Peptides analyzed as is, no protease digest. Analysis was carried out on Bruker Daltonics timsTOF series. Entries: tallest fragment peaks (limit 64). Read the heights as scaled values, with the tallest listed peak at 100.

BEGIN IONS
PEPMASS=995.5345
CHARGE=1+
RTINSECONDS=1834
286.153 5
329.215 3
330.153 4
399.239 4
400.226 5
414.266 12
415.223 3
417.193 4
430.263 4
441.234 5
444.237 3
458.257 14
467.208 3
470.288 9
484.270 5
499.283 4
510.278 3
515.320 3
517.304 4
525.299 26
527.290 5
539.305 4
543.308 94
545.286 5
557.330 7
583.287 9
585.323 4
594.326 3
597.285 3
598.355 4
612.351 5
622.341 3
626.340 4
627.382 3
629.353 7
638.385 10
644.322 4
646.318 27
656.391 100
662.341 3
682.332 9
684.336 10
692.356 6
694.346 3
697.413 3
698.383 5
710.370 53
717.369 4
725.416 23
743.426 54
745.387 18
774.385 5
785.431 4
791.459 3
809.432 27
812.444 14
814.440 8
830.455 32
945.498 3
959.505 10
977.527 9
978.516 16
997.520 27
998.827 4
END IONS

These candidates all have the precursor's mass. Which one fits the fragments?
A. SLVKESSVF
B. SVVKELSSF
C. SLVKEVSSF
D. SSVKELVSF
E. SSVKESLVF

Best fit: B
Matched ions (b and y): 2 for A, 7 for B, 4 for C, 3 for D and 2 for E.

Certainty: 99%
Fragment annotation: b4 (414.266); int ELSS (417.193); int KELS (458.257); int VKEL (470.288); a5 (515.320); b5-H2O (525.299); b5 (543.308); b6-H2O (638.385); b6 (656.391); y6-H2O (692.356); y6 (710.370); b7-H2O (725.416); b7 (743.426); y7 (809.432); b8-H2O (812.444); b8 (830.455); prec-H2O (977.527); prec-NH3 (978.516)